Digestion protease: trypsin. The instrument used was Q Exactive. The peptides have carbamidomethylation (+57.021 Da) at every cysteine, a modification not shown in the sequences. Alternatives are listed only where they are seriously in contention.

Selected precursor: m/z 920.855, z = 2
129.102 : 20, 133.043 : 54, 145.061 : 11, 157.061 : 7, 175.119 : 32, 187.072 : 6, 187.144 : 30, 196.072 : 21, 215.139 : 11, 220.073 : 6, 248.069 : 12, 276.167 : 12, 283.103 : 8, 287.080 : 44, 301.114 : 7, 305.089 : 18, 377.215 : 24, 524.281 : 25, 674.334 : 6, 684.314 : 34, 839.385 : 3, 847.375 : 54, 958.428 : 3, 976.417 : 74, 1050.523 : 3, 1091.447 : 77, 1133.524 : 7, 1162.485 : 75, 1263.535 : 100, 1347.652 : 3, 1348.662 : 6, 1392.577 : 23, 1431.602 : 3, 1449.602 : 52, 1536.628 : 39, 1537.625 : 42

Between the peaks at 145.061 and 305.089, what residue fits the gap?
They sit 160.028 apart, and that matches cysteine (C) with carbamidomethylation (residue mass 160.031).

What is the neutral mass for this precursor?
1839.695 Da, the result of (m/z minus 1.00728) times 2.

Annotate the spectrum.
1263.535	y10
1091.447	y8
1162.485	y9
976.417	y7
133.043	immonium C(cam)
847.375	y6
1449.602	y12
287.080	b3-H2O
1537.625	y13 13C
1536.628	y13
684.314	y5
175.119	y1
524.281	y4
377.215	y3
1392.577	y11
305.089	b3
276.167	y2
248.069	int SC
145.061	b2
220.073	int SC-CO
187.072	int GE

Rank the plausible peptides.
GSCSGETADEYCFTTR
Est. probability: 0.99
Next best: -

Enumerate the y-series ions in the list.
y1, y2, y3, y4, y5, y6, y7, y8, y9, y10, y11, y12 and y13.

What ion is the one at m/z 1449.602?
At m/z 1449.602 the ion is y12, which denotes the last 12 residues (GETADEYCFTTR), charge 1+.